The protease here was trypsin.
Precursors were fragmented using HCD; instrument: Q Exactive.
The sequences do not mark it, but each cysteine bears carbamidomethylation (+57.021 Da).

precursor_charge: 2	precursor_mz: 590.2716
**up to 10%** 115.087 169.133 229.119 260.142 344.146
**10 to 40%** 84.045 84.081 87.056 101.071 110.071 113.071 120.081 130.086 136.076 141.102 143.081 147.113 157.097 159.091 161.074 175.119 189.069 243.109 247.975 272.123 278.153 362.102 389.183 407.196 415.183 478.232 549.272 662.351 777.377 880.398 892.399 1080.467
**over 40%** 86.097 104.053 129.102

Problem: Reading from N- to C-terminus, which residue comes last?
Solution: Residue: lysine (K).

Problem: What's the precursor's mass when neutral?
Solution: 1178.529 Da; that is (m/z − 1.00728) times 2.

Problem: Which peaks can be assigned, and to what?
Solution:
y1	147.113
y2	278.153
y3	407.196
y4	478.232
y5	549.272
y6	662.351
y7	777.377
y8	892.399
y10	1080.467
b2	157.097
y1-NH3	130.086
y3-H2O	389.183
a2	129.102
a3	260.142
int AA-CO	115.087
int AA	143.081
int GM-CO	161.074
int GM	189.069
int DL	229.119
int AAE	272.123
int DDL	344.146
int MDD	362.102
int DDLA	415.183
Imm-E-H2O	84.045
Imm-K-NH3	84.081
Imm-L/I	86.097
Imm-M	104.053

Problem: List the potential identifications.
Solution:
  VGMDDLAAEMK [near certain]